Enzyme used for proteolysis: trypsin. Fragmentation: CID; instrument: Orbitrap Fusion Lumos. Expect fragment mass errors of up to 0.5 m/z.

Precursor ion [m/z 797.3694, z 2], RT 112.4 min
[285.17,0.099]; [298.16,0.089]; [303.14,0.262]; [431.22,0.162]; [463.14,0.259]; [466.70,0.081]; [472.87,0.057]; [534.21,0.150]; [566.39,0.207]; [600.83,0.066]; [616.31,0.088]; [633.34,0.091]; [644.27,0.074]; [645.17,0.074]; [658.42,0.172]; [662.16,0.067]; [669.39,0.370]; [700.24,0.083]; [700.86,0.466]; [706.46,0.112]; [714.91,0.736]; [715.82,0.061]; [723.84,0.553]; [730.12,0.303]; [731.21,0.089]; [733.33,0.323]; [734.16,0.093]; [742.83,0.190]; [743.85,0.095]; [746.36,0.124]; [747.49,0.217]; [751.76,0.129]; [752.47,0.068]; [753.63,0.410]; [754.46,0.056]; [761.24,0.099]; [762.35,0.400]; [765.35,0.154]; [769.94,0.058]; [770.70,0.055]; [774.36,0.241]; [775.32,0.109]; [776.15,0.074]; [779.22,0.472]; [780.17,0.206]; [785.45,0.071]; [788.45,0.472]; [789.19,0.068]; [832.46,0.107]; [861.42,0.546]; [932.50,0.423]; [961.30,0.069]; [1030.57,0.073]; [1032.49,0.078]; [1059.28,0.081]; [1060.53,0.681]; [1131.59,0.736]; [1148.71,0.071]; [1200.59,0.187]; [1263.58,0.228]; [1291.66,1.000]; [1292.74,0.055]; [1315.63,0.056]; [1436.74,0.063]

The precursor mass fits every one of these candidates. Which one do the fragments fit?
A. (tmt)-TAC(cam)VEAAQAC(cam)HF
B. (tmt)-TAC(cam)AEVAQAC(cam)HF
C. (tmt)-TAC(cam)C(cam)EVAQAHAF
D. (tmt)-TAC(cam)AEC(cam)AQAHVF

It's B: (tmt)-TAC(cam)AEVAQAC(cam)HF.

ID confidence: almost certain, 99%
Ions assigned:
285.17 → y2-H2O
303.14 → y2
463.14 → y3
534.21 → y4
616.31 → b4-NH3
633.34 → b4
644.27 → y5-H2O
645.17 → y5-NH3
662.16 → y5
714.91 → b11^2
733.33 → y6
734.16 → y6 M+1
762.35 → b5
788.45 → precursor-H2O^2
832.46 → y7
861.42 → b6
932.50 → b7
961.30 → y8
1032.49 → y9
1060.53 → b8
1131.59 → b9
1263.58 → y11
1291.66 → b10
1292.74 → b10 M+1